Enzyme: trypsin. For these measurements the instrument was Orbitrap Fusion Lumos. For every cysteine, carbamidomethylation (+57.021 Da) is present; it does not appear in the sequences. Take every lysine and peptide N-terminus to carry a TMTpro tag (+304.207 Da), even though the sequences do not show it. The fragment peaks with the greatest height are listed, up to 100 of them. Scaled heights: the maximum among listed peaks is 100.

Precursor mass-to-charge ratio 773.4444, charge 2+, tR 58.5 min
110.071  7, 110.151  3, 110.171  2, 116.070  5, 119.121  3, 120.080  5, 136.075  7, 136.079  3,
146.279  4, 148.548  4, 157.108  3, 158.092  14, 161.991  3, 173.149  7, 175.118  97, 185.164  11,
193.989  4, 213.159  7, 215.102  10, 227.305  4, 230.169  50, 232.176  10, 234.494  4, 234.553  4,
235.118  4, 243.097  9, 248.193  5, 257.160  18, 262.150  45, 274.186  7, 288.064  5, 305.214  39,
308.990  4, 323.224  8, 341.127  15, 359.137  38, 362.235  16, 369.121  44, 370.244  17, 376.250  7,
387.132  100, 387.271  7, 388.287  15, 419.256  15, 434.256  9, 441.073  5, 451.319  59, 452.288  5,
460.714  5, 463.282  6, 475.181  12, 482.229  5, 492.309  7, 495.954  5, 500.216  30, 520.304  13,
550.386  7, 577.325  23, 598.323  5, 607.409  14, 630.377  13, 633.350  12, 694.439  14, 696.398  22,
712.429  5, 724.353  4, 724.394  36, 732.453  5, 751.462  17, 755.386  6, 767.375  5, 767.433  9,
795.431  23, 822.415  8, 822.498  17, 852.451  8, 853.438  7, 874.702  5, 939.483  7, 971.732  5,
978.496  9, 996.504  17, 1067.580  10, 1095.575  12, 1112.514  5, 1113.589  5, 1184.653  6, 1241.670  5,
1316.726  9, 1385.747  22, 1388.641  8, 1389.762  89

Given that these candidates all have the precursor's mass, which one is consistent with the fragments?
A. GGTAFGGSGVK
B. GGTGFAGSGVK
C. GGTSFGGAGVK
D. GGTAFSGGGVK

B, i.e. GGTGFAGSGVK.

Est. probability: 99%
Peaks accounted for: {"y_1": 451.32, "y_2": 550.39, "y_3": 607.41, "y_4": 694.44, "y_5": 751.46, "y_6": 822.50, "y_10": 1184.65, "b_1": 362.24, "b_2": 419.26, "b_3": 520.30, "b_4": 577.33, "b_5": 724.39, "b_6": 795.43, "b_7": 852.45, "b_8": 939.48, "b_9": 996.50, "b_10": 1095.58, "b_9-H2O": 978.50, "a_3": 492.31, "a_5": 696.40, "a_6": 767.43, "a_10": 1067.58, "F immonium": 120.08, "intact tag": 305.21}